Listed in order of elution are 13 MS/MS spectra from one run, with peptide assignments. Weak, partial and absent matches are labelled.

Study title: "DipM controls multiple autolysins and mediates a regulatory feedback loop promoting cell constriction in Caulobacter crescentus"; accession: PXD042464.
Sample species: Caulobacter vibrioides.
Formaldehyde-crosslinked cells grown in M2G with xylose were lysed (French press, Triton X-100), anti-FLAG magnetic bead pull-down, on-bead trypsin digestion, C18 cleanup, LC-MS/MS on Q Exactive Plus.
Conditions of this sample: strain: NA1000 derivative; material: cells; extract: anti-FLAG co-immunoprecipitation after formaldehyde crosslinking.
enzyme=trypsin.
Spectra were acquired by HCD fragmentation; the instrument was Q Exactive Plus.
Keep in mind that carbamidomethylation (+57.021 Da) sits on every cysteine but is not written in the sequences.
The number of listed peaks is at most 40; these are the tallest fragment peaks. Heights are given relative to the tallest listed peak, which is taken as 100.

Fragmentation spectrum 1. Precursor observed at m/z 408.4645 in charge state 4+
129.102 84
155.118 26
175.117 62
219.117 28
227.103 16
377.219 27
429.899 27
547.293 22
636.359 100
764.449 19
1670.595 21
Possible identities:
  M[Oxidation]VPPPEAEKPQHVR | 90%
PTMs: oxidation on M1
Backbone bonds with an ion: 5 of 13
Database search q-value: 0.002
Observed mass: 1629.829 Da
Explained peaks: y1 (175.117); a2 (219.117); internal PE (227.103); b4-CH4SO (377.219); y11^3+ (429.899); y9^2+ (547.293); y5 (636.359); y6 (764.449)

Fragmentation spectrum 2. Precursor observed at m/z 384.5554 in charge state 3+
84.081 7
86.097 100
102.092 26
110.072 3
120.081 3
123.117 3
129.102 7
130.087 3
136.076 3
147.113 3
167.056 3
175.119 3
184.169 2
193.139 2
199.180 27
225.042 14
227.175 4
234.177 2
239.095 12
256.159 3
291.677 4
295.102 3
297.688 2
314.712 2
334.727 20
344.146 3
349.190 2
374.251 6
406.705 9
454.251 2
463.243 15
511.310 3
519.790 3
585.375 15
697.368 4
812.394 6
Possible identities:
  LLLDDAHARK | 99%
PTMs: none
Backbone bonds with an ion: 8 of 9
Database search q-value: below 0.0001
Observed mass: 1150.644 Da
Explained peaks: imm(K-NH3) (84.081); imm(L/I) (86.097); imm(H) (110.072); y1-H2O (129.102); y1-NH3 (130.087); y1 (147.113); a2 (199.180); b2 (227.175); y4^2+ (256.159); y5^2+ (291.677); internal LDD (344.146); y6^2+ (349.190); y3 (374.251); y7^2+ (406.705); y8^2+ (463.243); y4 (511.310); y9^2+ (519.790); y6 (697.368); y7 (812.394)

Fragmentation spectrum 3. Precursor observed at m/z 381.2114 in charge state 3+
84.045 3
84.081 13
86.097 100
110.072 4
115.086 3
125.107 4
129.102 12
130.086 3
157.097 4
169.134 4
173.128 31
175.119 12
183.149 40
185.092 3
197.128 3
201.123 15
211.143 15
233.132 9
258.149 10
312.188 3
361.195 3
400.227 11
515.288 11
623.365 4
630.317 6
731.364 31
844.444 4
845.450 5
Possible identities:
  LSPLTDDRPK | 99%
PTMs: none
Backbone bonds with an ion: 5 of 9
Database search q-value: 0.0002
Observed mass: 1140.612 Da
Explained peaks: imm(K-NH3) (84.081); imm(L/I) (86.097); y1-H2O (129.102); y1-NH3 (130.086); internal SP-CO (157.097); a2 (173.128); internal PL-CO (183.149); internal SP (185.092); b2 (201.123); internal PL (211.143); y4^2+ (258.149); internal PLT (312.188); y4 (515.288); y5 (630.317); y6 (731.364); y7 (844.444)

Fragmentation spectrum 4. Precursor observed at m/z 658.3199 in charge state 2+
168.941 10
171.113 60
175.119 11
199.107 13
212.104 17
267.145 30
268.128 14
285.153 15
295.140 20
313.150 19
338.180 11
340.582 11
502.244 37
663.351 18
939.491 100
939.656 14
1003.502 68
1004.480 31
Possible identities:
  GGPTPDQVEIM[Oxidation]R | 90%
PTMs: oxidation on M11
Backbone bonds with an ion: 4 of 11
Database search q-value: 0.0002
Observed mass: 1314.625 Da
Explained peaks: y1 (175.119); b3 (212.104); b4-H2O (295.140); b4 (313.150); y8^2+ (502.244); y5 (663.351); y8-CH4SO (939.491); y8 (1003.502)

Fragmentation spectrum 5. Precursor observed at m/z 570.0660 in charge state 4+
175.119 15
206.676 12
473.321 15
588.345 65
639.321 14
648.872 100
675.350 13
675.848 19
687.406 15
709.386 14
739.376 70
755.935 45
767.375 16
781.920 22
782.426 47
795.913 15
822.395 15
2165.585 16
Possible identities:
  AERPGQQTIPRDQLVDAVRK | 90%
PTMs: none
Backbone bonds with an ion: 8 of 19
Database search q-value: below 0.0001
Observed mass: 2276.235 Da
Explained peaks: y4 (473.321); y5 (588.345); b6 (639.321); y11^2+ (648.872); b12^2+ (675.350); b12^2+ 13C (675.848); y6 (687.406); b13^2+ (739.376); y13^2+ (755.935); b7 (767.375); b14^2+ (795.913)

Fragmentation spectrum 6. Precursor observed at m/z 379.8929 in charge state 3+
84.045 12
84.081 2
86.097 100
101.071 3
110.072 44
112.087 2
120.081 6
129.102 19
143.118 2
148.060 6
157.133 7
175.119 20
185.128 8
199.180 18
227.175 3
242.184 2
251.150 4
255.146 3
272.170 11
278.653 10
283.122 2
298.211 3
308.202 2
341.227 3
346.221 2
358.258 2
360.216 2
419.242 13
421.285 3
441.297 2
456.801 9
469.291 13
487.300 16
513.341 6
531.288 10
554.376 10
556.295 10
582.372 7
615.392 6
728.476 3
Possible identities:
  LALTPLEPQR | 70%
  anything else | 30%
Observed mass: 1136.657 Da
Explained peaks: imm(E-H2O) (84.045); imm(L/I) (86.097); imm(Q) (101.071); imm(R-NH3) (112.087); a2 (157.133); y1 (175.119); b2 (185.128); b3 (298.211)

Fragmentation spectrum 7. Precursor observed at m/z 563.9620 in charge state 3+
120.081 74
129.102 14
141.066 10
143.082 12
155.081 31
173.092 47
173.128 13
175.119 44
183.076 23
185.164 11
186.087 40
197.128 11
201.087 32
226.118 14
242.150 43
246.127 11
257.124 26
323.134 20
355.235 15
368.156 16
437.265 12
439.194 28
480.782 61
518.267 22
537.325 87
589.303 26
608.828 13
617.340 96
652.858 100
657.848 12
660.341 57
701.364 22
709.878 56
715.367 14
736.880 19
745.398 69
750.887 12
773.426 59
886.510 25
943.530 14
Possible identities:
  EAANACLSTVQTLRR | 99%
PTMs: only the fixed ones
Backbone bonds with an ion: 8 of 14
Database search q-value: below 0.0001
Observed mass: 1688.864 Da
Explained peaks: a2 (173.092); y1 (175.119); b2-H2O (183.076); internal AN (186.087); b2 (201.087); internal AAN (257.124); b4-H2O (368.156); y7^2+ (437.265); b5-H2O (439.194); y8^2+ (480.782); y9^2+ (537.325); y10-NH3^2+ (608.828); y10^2+ (617.340); y11^2+ (652.858); y12-NH3^2+ (701.364); y12^2+ (709.878); y13-NH3^2+ (736.880); y13^2+ (745.398); y8-NH3 (943.530)
Likely interfering peptide: AAVILAAGQGTR/2 at m/z 564.33, with b2 (143.082); b3 (242.150); b4 (355.235); y5 (518.267); y6 (589.303); y7 (660.341); y8 (773.426); y9 (886.510)

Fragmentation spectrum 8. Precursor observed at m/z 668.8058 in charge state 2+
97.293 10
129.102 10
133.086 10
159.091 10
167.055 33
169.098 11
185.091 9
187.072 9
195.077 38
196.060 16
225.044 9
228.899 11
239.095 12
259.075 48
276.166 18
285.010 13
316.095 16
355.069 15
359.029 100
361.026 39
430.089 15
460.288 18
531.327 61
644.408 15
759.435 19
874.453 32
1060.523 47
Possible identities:
  EM[Oxidation]GEDDIAAITR | 99%
PTMs: oxidation on M2
Backbone bonds with an ion: 7 of 11
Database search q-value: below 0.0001
Observed mass: 1335.597 Da
Explained peaks: internal GE (187.072); b2-H2O (259.075); y2 (276.166); b3-H2O (316.095); y4 (460.288); y5 (531.327); y6 (644.408); y7 (759.435); y8 (874.453); y10 (1060.523)

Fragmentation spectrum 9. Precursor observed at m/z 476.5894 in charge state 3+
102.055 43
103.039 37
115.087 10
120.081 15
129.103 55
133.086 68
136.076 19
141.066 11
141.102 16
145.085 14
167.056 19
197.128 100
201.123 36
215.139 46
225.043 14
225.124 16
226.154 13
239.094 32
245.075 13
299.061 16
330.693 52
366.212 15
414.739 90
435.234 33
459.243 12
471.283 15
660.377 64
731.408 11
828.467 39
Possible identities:
  ELEDLPAPKPYR | 90%
PTMs: none
Backbone bonds with an ion: 5 of 11
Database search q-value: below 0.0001
Observed mass: 1426.746 Da
Explained peaks: a1 (102.055); imm(Y) (136.076); a2 (215.139); b2-H2O (225.124); internal PK (226.154); internal ED (245.075); y5^2+ (330.693); y6^2+ (366.212); y7^2+ (414.739); y3 (435.234); y8^2+ (471.283); y5 (660.377); y6 (731.408); y7 (828.467)

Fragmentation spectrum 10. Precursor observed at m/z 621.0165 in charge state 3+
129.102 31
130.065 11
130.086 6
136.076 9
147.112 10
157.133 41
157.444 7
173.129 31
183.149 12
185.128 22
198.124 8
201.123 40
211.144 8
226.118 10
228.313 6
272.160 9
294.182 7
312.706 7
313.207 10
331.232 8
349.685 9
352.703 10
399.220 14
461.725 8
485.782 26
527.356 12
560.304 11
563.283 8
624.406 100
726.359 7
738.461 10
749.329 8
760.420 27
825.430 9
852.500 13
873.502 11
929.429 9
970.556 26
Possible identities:
  LAPQKDWAVNNPPVLAK | 90%
PTMs: none
Backbone bonds with an ion: 7 of 16
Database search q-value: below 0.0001
Observed mass: 1860.028 Da
Explained peaks: y1-H2O (129.102); y1-NH3 (130.086); y1 (147.112); a2 (157.133); b2 (185.128); internal PQ-CO (198.124); y2-NH3 (201.123); internal PQ (226.118); internal PPV (294.182); y6^2+ (312.706); y3 (331.232); y5 (527.356); y6 (624.406); internal PQKDWA (726.359); y7 (738.461); y8 (852.500)

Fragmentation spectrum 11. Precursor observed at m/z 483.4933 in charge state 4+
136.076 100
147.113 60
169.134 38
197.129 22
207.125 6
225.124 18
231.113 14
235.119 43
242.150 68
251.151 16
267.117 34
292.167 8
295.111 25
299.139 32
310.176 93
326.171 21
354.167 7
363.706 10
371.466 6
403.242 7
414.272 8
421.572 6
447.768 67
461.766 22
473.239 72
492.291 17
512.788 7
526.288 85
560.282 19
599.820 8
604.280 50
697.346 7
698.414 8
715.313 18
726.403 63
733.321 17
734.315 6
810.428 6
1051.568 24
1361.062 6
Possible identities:
  LQLHPHPVEFEMYYK | 99%
PTMs: none
Backbone bonds with an ion: 10 of 14
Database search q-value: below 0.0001
Observed mass: 1929.944 Da
Explained peaks: imm(Y) (136.076); y1 (147.113); internal PV-CO (169.134); internal PV (197.129); internal HP-CO (207.125); b2-NH3 (225.124); internal HP (235.119); b2 (242.150); internal LH (251.151); internal MY-CO (267.117); y2-H2O (292.167); internal MY (295.111); y2 (310.176); internal PVE (326.171); b6^2+ (363.706); b8^2+ (461.766); y3 (473.239); b4 (492.291); b9^2+ (526.288); internal PHPVE (560.282); b10^2+ (599.820); y4 (604.280); a6 (698.414); y5-H2O (715.313); b6 (726.403); y5 (733.321); b9 (1051.568)

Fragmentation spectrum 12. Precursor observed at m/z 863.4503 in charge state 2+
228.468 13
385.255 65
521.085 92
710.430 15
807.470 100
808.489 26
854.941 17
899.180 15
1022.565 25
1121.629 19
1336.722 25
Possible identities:
  QNFSQVTNPPIDPLR | 90%
PTMs: none
Backbone bonds with an ion: 5 of 14
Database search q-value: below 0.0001
Observed mass: 1724.886 Da
Explained peaks: y3 (385.255); y7 (807.470); precursor-NH3^2+ (854.941); y9 (1022.565); y10 (1121.629); y12 (1336.722)

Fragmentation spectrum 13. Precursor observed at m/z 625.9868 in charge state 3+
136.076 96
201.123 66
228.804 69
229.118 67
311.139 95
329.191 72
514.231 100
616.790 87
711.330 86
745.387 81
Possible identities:
  EVILPPGFDYSVTEGPR | 90%
PTMs: none
Backbone bonds with an ion: 4 of 16
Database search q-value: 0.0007
Observed mass: 1874.939 Da
Explained peaks: imm(Y) (136.076); a2 (201.123); b2 (229.118); y3 (329.191); internal PPGFD (514.231); y13^2+ (711.330); y7 (745.387)